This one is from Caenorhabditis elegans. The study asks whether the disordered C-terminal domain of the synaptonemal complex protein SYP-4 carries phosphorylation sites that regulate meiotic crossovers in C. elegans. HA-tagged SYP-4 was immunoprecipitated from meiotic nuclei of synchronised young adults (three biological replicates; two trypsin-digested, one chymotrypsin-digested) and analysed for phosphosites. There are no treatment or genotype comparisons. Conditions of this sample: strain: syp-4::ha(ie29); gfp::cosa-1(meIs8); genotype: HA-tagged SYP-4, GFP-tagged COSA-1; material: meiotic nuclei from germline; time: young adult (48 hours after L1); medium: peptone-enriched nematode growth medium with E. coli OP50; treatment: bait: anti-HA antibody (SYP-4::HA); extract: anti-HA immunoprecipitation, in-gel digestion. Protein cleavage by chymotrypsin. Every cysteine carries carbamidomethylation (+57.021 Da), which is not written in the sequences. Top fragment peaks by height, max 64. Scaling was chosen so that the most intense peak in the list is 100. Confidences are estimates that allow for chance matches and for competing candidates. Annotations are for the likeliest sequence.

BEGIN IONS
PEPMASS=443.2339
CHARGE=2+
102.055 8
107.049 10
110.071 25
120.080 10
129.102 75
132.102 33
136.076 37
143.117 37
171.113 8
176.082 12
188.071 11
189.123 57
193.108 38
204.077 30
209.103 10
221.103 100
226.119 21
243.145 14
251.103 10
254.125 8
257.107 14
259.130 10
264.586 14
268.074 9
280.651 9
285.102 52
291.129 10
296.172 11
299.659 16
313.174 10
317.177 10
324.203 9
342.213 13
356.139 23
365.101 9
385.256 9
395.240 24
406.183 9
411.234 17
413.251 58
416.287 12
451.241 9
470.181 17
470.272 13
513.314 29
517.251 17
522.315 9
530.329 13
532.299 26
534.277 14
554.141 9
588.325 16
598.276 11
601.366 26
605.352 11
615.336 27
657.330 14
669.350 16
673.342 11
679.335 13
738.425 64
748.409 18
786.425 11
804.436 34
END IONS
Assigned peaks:
y1 +L 132.102
y2 +G 189.123
y4 +KV 416.287
y5 +N 530.329
y6 +A 601.366
y7 +H 738.425
b2 +M(+15.99)H 285.102
b3 +A 356.139
b4 +N 470.181
b5 +K 598.276
y2-H2O 171.113
b2-CH4SO 221.103
b4-CH4SO 406.183
b5-CH4SO 534.277
b5-NH3 2+ 291.129
b6-H2O 679.335
a2 257.107
prec-CH4SO 2+ 411.234
int(NKV) 342.213
int(ANKV) 413.251
int(HANK) 451.241
imm H 110.071
Sequence: M(+15.99)HANKVGL
Probability correct: 99%
Also possible: -
Formula: C37H64N12O11S | Calculated monoisotopic mass: 884.4538 Da | Cleavages seen: 7 of 7 | Neutral mass: 884.453 Da